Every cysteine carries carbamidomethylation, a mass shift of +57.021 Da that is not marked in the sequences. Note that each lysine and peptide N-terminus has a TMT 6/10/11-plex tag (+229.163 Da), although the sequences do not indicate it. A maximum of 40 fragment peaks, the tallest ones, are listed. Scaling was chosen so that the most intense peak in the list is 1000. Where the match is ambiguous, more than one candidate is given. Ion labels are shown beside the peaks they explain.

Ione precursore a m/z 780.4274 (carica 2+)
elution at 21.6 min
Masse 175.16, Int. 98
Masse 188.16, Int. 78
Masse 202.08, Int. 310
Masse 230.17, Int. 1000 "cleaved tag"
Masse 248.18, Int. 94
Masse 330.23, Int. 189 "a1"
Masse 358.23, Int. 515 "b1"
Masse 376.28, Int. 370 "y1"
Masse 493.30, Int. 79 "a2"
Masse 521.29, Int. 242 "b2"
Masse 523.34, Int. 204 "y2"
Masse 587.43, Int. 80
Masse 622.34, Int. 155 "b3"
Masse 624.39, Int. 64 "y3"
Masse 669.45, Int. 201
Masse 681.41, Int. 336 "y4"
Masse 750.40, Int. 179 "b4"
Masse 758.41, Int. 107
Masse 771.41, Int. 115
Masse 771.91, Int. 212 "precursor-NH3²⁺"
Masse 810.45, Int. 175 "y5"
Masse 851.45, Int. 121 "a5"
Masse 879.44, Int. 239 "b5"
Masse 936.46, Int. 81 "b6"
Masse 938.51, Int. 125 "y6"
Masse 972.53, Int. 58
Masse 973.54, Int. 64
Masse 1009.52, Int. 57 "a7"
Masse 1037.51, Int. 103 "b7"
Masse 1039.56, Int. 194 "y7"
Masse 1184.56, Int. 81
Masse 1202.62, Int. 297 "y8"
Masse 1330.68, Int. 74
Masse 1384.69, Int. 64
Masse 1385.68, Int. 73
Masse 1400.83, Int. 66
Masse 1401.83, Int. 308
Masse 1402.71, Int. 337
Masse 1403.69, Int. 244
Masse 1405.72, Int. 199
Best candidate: QYTQEGTFK
Reliability: 99%
Modified residues: only the fixed ones; Theoretical neutral mass: 1558.8397 Da; Explained intensity: 65%; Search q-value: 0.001; Precursor neutral mass: 1558.840 Da

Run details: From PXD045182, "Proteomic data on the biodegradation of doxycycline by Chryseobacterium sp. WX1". The sample under study is from Chryseobacterium sp. P567. The sample: strain: WX1; material: cells; time: 24 h; medium: doxycycline degradation medium. The protease here was trypsin. Acquired on Orbitrap Exploris 480 with HCD.